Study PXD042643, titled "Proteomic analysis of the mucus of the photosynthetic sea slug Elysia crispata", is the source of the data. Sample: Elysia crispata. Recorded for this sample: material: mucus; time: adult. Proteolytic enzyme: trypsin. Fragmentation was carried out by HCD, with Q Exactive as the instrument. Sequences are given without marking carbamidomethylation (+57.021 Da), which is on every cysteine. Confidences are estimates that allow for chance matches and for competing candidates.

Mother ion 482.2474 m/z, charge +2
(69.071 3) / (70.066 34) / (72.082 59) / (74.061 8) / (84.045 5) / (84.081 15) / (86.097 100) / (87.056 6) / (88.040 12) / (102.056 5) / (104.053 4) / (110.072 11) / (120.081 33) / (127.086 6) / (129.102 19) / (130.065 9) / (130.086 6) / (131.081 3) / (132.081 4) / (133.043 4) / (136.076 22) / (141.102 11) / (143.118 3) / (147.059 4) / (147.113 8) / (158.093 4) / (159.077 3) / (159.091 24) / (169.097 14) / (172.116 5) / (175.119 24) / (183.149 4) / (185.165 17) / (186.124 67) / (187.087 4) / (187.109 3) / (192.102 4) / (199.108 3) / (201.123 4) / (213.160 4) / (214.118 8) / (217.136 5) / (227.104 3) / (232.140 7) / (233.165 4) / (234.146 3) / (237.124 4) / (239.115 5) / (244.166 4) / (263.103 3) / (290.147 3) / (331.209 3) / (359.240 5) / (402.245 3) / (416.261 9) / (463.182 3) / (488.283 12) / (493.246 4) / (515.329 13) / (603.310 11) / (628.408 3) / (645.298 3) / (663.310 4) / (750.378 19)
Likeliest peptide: NVFDEAIR
Probability correct: 0.99
Molecular formula: C42H66N12O14
Share of listed intensity explained: 52%
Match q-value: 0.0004
Protein's organism: Elysia crispata
Measured neutral mass: 962.480 Da
Matched peaks:
72.082  imm V
84.045  imm E-H2O
86.097  imm L/I
87.056  a1
88.040  imm D
102.056  imm E
120.081  imm F
158.093  y1-NH3
175.119  y1
186.124  a2
214.118  b2
263.103  FD internal
359.240  y3
463.182  FDEA internal
488.283  y4
603.310  y5
750.378  y6